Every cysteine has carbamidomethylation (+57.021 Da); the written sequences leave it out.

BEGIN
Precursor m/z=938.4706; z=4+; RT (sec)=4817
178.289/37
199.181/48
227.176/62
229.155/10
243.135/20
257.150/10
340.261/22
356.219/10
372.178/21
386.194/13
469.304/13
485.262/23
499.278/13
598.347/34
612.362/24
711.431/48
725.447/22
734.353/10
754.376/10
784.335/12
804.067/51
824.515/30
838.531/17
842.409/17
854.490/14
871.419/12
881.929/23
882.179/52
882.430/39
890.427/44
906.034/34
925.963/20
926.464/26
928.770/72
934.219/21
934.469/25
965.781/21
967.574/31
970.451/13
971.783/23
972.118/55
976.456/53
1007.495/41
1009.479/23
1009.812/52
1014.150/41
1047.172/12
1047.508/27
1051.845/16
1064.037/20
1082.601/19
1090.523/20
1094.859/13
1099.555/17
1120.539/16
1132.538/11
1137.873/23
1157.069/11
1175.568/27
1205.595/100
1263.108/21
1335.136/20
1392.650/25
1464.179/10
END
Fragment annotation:
| m/z | ion |
|---|---|
| 1120.539 | y(10) |
| 754.376 | y(13)²⁺ |
| 925.963 | y(16)²⁺ |
| 1007.495 | y(17)²⁺ |
| 1064.037 | y(18)²⁺ |
| 1099.555 | y(19)²⁺ |
| 1157.069 | y(20)²⁺ |
| 1205.595 | y(21)²⁺ |
| 804.067 | y(21)³⁺ |
| 1263.108 | y(22)²⁺ |
| 842.409 | y(22)³⁺ |
| 871.419 | y(23)³⁺ |
| 1335.136 | y(24)²⁺ |
| 890.427 | y(24)³⁺ |
| 1392.650 | y(25)²⁺ |
| 928.770 | y(25)³⁺ |
| 1464.179 | y(26)²⁺ |
| 976.456 | y(26)³⁺ |
| 1014.150 | y(27)³⁺ |
| 1051.845 | y(28)³⁺ |
| 1094.859 | y(29)³⁺ |
| 1137.873 | y(30)³⁺ |
| 1175.568 | y(31)³⁺ |
| 881.929 | y(31)⁴⁺ |
| 227.176 | b(2) |
| 340.261 | b(3) |
| 469.304 | b(4) |
| 598.347 | b(5) |
| 711.431 | b(6) |
| 824.515 | b(7) |
| 967.574 | b(8) |
| 1082.601 | b(9) |
| 199.181 | a(2) |
| 934.219 | parent-NH3⁴⁺ |
| 229.155 | internal LE(+14.02)-CO |
| 243.135 | internal IE |
| 257.150 | internal LE(+14.02) |
| 356.219 | internal IIE |
| 372.178 | internal IEE |
| 485.262 | internal IIEE |
| 499.278 | internal ELLE(+14.02) |
| 882.179 | y(31)⁴⁺ isotope |
| 882.430 | y(31)⁴⁺ 2nd isotope |
| 926.464 | y(16)²⁺ isotope |
| 934.469 | parent-NH3⁴⁺ isotope |
Matches: {"LIIEELLE(+14.02)DGSDPDALYTIEHHLSADDLETLEK": "75%", "LIIEE(+14.02)LLEDGSDPDALYTIEHHLSADDLETLEK": "10%"}

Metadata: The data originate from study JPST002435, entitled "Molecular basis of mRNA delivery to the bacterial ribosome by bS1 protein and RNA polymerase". In terms of species, the sample is from Escherichia coli. Recorded for this sample: fraction: peptide SEC fraction 5. Protease: trypsin. The mass spectrometer used was Orbitrap Fusion Lumos, with HCD as the fragmentation method.